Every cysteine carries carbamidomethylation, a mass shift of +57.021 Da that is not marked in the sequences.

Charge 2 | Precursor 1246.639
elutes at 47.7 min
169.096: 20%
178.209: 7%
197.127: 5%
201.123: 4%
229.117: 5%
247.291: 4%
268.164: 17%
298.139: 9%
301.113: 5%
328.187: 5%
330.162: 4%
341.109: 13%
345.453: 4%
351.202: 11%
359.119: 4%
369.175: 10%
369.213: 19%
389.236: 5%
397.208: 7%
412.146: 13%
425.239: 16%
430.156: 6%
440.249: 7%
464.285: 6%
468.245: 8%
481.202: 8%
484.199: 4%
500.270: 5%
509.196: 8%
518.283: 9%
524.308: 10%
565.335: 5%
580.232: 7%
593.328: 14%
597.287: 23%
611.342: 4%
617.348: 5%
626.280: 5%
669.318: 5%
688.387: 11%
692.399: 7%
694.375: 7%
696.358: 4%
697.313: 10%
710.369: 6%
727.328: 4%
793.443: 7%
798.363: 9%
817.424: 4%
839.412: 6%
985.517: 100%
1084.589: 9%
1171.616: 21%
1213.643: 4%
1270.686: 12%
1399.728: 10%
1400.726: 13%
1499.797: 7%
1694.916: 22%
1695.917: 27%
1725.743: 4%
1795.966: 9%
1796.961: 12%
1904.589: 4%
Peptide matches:
  EGGDAPAVTPVVEVSVPAEAVEIEK | 99%
Modified residues: none; Bond coverage: 14 of 24; From protein: Dihydrolipoamide acetyltransferase component of pyruvate dehydrogenase complex (Fjoh_4988, A5F9X8); Protein positions: 80-104; Protein's organism: Flavobacterium johnsoniae; Neutral mass: 2491.263 Da; Specificity: one end was not made by the enzyme; Residues whose order the peaks leave open: E1-D4, P6-V8, P10-V12, P17-A18, I23-K25
Ions assigned:
985.517 → y9+
1695.917 → y16+ isotope
597.287 → internal PAEAVE
1694.916 → y16+
1171.616 → y11+
169.096 → internal AP
369.213 → internal PAVT
268.164 → internal PAV
425.239 → internal PVVE
412.146 → b5-H2O+
341.109 → b4-H2O+
1400.726 → y13+ isotope
1270.686 → y12+
1796.961 → y17+ isotope
688.387 → y6+
1399.728 → y13+
524.308 → internal PVVEV
369.175 → internal PAEA
697.313 → b8+
798.363 → b9+
1795.966 → y17+
298.139 → internal PAE
1084.589 → y10+
518.283 → y4+
509.196 → b6-H2O+
468.245 → internal PAEAV
580.232 → b7-H2O+
397.208 → internal VPAE
430.156 → b5+
500.270 → y4-H2O+
669.318 → a8+
197.127 → internal PV
328.187 → internal VVE
389.236 → y3+
229.117 → internal VE
301.113 → internal GGDA
617.348 → y5+
565.335 → internal PAVTPV
201.123 → internal VT
611.342 → internal PVVEVS
817.424 → y7+
359.119 → b4+

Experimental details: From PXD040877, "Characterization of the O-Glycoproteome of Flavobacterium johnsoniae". In terms of species, the sample is from Flavobacterium johnsoniae UW101. Sample conditions: strain: UW101; extract: SDS-PAGE gel bands, trypsin digest. The peptides come from proteins digested with trypsin. Spectrometer: Orbitrap Fusion Lumos.